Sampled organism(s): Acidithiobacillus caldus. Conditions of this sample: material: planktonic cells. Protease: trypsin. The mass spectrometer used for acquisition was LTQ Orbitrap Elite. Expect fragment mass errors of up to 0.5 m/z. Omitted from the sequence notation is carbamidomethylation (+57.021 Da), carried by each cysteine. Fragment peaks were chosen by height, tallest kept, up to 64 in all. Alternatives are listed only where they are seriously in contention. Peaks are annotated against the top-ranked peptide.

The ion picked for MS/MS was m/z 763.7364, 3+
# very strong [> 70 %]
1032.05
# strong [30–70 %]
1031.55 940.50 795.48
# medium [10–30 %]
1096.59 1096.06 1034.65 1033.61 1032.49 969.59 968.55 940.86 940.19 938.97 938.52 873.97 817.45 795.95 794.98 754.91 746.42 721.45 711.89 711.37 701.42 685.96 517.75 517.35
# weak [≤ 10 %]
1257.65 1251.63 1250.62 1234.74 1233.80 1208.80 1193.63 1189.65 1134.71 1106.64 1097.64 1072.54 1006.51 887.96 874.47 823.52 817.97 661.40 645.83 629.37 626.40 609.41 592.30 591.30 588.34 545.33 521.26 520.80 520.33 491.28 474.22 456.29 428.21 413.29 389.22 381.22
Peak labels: 381.22: y3 +FSK; 609.41: y5 +DI; 823.52: y7 +TL; 1033.61: y9 +PL; 517.35: y9²⁺; 1193.63: y10 +C; 1250.62: y11 +G; 661.40: y12²⁺ +A; 746.42: y14²⁺ +VA; 794.98: y15²⁺ +P; 887.96: y16²⁺ +W; 1032.05: y19²⁺ +NSS; 428.21: b4; 701.42: b6 +SW; 968.55: b9 +PVA; 520.33: b10²⁺ +A; 1096.59: b11 +G; 591.30: y5-H2O; 588.34: y10-H2O²⁺; 940.50: a9; 1097.64: b11 iso1
Candidate: LINSSWPVAAGCPLTLDIFSK
Confidence in the match: 0.99
Mods: only the fixed ones; Calculated mass: 2288.1875 Da; Backbone bonds with an ion: 12 of 20; Order not fixed by the main ion series: N3-S4, V8-A9, P13-L14, T15-L16, D17-I18, F19-K21